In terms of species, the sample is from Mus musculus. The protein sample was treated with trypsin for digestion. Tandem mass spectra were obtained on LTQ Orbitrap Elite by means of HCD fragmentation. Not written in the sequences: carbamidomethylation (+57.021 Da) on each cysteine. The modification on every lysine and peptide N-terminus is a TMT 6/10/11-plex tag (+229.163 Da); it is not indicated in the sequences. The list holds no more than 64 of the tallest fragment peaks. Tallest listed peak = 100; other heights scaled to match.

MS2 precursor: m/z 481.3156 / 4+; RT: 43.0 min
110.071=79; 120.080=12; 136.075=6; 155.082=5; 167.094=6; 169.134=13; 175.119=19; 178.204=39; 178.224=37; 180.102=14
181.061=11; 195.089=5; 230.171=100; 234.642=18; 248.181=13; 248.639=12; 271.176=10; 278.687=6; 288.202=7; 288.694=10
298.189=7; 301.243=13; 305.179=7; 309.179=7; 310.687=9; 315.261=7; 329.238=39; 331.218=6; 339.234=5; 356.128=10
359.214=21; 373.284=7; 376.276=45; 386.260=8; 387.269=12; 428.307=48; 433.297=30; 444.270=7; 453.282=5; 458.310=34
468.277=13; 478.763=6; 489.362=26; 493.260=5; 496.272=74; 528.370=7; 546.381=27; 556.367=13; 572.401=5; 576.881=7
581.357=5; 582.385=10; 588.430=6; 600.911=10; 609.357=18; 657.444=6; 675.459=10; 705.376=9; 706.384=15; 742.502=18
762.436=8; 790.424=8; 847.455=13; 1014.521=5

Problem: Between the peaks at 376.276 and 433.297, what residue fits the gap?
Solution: The spacing comes out at 57.021. That corresponds to glycine (G), residue mass 57.021.

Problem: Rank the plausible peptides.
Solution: EHLITKPVLGK
Certainty: 0.99

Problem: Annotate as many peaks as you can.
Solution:
- 110.071: immonium H
- 230.171: intact tag
- 248.639: b2++
- 305.179: b3++
- 331.218: a1
- 359.214: b1
- 376.276: y1
- 433.297: y2
- 468.277: a2
- 496.272: b2
- 528.370: y3-H2O
- 546.381: y3
- 556.367: int(TKP)
- 572.401: int(ITK)
- 581.357: a3
- 600.911: y7++
- 609.357: b3
- 657.444: y8++
- 742.502: y5

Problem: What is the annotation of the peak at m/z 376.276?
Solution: You are looking at y1 at m/z 376.276, which corresponds to the last residue (K), charge 1+.